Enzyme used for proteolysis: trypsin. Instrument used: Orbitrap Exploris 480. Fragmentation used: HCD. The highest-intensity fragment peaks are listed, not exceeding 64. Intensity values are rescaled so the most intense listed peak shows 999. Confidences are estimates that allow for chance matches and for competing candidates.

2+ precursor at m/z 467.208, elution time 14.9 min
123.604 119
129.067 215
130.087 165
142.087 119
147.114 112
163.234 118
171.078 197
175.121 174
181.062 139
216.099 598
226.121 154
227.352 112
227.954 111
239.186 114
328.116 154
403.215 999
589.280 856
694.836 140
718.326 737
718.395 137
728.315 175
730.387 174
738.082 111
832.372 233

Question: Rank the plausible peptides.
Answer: TNEGEPMR
Certainty: secure
Could also be: none in contention

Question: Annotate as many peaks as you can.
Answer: 175.121: y1, 216.099: b2, 328.116: b3-NH3, 403.215: y3, 589.280: y5, 718.326: y6, 832.372: y7

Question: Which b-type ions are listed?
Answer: b2.